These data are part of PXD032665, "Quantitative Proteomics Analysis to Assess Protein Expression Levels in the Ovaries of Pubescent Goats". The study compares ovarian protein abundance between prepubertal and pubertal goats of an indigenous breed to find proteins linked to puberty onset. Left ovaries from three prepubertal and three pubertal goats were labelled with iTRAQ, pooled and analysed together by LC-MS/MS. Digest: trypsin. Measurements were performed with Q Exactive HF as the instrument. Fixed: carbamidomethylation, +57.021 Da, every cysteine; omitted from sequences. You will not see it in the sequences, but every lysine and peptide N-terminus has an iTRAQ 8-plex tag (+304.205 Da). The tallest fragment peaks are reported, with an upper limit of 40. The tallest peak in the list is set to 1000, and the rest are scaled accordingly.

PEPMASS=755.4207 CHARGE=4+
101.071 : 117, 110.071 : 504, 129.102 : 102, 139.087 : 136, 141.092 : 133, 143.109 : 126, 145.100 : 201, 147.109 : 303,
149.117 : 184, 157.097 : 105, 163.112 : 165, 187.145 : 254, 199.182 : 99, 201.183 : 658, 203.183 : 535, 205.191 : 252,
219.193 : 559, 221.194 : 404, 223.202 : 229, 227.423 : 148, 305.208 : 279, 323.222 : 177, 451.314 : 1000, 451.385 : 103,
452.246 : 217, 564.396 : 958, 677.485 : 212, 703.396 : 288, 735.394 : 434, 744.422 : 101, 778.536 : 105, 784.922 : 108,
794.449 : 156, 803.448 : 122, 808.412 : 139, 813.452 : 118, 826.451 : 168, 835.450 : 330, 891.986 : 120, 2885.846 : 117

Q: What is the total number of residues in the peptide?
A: Residue count: 20.

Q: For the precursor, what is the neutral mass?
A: It comes to 3017.654 Da, via (m/z − 1.00728) × 4.

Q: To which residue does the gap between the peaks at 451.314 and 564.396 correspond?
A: The residue mass of leucine or isoleucine (L/I) is 113.084, which matches the gap of 113.082.

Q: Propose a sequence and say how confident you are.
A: M(ox)IQDGKGDVTITNDGATILK [99%]

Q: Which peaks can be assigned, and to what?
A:
- 101.071: imm(Q)
- 305.208: cleaved tag
- 451.314: y1
- 452.246: b1
- 564.396: y2
- 677.485: y3
- 735.394: b8²⁺
- 778.536: y4
- 784.922: b9²⁺
- 808.412: b4
- 826.451: b10-H2O²⁺
- 835.450: b10²⁺
- 891.986: b11²⁺

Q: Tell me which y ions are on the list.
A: y1, y2, y3 and y4.

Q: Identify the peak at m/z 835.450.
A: m/z 835.450 is assigned as b10²⁺, that is, the first 10 residues (MIQDGKGDVT), charge 2+.